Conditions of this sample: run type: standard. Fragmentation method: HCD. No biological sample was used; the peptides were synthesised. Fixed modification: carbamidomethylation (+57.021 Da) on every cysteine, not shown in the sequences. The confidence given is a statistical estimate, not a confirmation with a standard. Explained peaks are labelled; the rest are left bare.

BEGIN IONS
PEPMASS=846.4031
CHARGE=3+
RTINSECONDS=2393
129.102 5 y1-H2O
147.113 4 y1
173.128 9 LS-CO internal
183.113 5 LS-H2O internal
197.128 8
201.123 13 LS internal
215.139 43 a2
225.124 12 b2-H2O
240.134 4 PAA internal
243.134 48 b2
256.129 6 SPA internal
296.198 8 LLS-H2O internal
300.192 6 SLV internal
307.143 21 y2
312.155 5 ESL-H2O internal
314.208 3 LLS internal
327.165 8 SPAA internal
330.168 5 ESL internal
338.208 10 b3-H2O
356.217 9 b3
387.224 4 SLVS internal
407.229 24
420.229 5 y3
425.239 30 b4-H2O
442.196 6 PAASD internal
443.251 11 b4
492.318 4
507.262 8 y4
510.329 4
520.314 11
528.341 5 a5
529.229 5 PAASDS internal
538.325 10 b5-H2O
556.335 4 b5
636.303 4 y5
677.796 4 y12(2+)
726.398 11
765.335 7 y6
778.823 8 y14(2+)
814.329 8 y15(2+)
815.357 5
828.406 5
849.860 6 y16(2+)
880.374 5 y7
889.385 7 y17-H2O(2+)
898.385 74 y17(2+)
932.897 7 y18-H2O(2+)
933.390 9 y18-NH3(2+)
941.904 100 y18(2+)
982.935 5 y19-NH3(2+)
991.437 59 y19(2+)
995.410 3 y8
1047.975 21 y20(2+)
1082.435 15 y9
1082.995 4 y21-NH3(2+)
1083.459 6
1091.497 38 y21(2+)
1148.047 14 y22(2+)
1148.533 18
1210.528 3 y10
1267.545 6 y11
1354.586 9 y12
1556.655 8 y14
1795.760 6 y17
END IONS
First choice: ELLSLVSPAASDSGKSDDEESLCK [very strong]
PTMs: only the fixed ones
Elemental formula: C104H173N27O44S
Mass error: +1.0 ppm
Neutral mass: 2536.187 Da